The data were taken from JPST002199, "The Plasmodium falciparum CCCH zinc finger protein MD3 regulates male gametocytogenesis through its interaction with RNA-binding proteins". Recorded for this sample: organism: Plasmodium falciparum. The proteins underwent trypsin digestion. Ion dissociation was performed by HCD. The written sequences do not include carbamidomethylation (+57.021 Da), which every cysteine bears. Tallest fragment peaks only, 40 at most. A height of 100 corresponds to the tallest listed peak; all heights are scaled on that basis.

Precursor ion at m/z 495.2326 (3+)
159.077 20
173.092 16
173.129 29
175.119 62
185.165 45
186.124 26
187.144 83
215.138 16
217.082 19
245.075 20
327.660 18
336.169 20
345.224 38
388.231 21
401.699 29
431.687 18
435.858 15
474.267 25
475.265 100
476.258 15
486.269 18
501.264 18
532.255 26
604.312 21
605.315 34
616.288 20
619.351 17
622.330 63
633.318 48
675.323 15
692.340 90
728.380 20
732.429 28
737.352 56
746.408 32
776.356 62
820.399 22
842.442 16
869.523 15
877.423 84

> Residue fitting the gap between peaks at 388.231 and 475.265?
The observed gap, 87.034, agrees with the residue mass of serine (S), 87.032.

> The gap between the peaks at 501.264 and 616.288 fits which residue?
Subtraction gives 115.024, which matches the residue mass of aspartate (D) (115.027).

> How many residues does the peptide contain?
The peptide is 12 residues long.

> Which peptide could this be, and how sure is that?
KKEDDMDFSNVR, probability 0.99

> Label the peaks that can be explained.
175.119 y1 | 388.231 y3 | 431.687 b7 2+ | 475.265 y4 | 501.264 b4 | 604.312 y5-H2O | 605.315 y5-NH3 | 616.288 b5 | 622.330 y5 | 737.352 y6
Likely also present: LGQSMEAVR, charge 2, m/z 495.76; its peaks: 345.224 y3 | 474.267 y4 | 692.340 y6 | 820.399 y7 | 877.423 y8